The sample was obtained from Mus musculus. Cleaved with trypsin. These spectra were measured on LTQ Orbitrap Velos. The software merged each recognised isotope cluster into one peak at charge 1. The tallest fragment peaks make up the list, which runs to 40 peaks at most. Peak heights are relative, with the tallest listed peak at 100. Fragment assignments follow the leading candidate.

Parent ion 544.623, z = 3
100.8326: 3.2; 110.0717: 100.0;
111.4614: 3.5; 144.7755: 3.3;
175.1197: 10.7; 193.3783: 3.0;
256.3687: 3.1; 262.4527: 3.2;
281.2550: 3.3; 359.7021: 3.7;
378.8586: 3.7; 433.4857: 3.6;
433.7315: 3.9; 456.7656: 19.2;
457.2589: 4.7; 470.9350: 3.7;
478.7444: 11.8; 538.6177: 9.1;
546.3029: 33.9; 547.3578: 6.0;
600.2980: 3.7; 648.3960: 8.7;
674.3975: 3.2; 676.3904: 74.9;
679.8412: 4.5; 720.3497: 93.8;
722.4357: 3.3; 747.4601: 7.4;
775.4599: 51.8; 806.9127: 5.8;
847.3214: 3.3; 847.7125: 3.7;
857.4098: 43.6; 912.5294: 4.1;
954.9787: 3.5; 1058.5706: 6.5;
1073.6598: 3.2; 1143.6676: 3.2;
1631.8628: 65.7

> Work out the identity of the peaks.
175.1197 = y1 | 546.3029 = y5 | 720.3497 = y6 | 857.4098 = y7 | 478.7444 = y8^2 | 676.3904 = b4 | 775.4599 = b5 | 456.7656 = b6^2 | 679.8412 = b10^2 | 648.3960 = a4 | 747.4601 = a5 | 538.6177 = p-H2O^3 | 1631.8628 = p | 110.0717 = imm. H

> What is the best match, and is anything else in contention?
- (+229.16)-FLGEVHC(+71.04)GTNVR | confident

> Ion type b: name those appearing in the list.
b4, b5, b6 and b10.

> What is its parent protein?
Protein-arginine deiminase type-2 (Padi2, Q08642), residues 649 to 660.

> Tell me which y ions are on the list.
y1, y5, y6, y7 and y8.